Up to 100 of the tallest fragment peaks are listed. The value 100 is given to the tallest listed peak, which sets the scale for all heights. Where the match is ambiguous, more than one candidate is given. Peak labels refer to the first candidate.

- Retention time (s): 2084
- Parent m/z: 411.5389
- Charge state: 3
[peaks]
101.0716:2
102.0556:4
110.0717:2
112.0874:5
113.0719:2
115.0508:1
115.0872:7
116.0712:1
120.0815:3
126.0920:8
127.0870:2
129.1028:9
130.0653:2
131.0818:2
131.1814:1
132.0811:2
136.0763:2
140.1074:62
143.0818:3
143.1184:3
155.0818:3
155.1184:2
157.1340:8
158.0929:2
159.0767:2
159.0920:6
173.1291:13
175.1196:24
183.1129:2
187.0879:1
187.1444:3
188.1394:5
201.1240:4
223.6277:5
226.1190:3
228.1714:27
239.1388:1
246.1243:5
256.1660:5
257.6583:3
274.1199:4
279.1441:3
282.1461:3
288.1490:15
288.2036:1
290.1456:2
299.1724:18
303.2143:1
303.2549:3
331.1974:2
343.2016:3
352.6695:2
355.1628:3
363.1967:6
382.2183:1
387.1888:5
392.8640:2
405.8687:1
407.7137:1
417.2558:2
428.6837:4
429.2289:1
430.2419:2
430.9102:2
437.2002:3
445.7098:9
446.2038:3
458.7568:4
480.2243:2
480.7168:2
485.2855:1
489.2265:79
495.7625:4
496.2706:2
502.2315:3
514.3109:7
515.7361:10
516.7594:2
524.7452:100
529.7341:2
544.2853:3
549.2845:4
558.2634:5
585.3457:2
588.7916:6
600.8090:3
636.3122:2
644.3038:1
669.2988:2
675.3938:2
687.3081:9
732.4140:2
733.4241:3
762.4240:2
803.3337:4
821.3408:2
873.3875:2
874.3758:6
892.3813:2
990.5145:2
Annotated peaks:
y1 175.1196
y2 290.1456
y3++ 223.6277
y4++ 288.1490
y5++ 352.6695
y6++ 445.7098
y7++ 489.2265
y8++ 524.7452
b2 256.1660
b3 343.2016
y1-NH3 158.0929
y4-NH3 558.2634
y4-H2O++ 279.1441
y5-NH3 687.3081
y6-NH3 873.3875
y6-NH3++ 437.2002
y7-H2O++ 480.2243
y7-NH3++ 480.7168
y8-H2O++ 515.7361
b2-NH3 239.1388
a1 157.1340
a2 228.1714
parent-NH3+++ 405.8687
AS-CO internal 131.0818
AS internal 159.0767
SW-CO internal 246.1243
SW internal 274.1199
imm(E) 102.0556
imm(R-NH3) 112.0874
imm(W) 159.0920
Likeliest peptide: K(+56.03)ASWEERDR
Match confidence: strong
Modifications: propionylation on K1
Molecular formula: C52H81N17O18
Explained intensity: 55%
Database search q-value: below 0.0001
Measured neutral mass: 1231.595 Da
Order not fixed by the main ion series: none

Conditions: Source organism: Homo sapiens. Conditions of this sample: strain: U2OS; material: cells (histone gel bands from total extract). Protein cleavage by trypsin. Instrument and fragmentation method: Q Exactive HF, HCD.